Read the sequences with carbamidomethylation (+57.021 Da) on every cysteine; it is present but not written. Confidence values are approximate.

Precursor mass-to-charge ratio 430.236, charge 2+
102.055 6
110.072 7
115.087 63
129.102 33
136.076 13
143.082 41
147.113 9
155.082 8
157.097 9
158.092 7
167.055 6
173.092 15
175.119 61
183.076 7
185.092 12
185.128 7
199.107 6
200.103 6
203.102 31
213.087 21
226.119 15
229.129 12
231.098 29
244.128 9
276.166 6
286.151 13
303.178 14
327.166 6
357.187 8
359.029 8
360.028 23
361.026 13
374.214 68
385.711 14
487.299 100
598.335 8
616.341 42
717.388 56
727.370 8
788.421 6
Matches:
1. AATELAQR - almost certain
PTMs: none
Elemental formula: C35H62N12O13
Theoretical neutral mass: 858.4559 Da
Intensity explained: 79%
Bond coverage: 7 of 7
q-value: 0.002
Residues the ladder does not order: none
Identified fragments: 175.119 y1 | 303.178 y2 | 374.214 y3 | 487.299 y4 | 616.341 y5 | 717.388 y6 | 788.421 y7 | 143.082 b2 | 244.128 b3 | 158.092 y1-NH3 | 286.151 y2-NH3 | 357.187 y3-NH3 | 598.335 y5-H2O | 385.711 y7-H2O 2+ | 226.119 b3-H2O | 115.087 a2 | 155.082 internal AT-H2O | 173.092 internal AT | 185.128 internal LA | 200.103 internal AQ | 203.102 internal TE-CO | 213.087 internal TE-H2O | 231.098 internal TE | 102.055 E immonium

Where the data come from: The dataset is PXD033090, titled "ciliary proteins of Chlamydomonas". The specimen is from Chlamydomonas reinhardtii. Sample details: strain: 21gr (CC-1690, mt+); genotype: wild type; material: cilia. The digesting enzyme was trypsin. MS instrument: Q Exactive HF | fragmentation: HCD.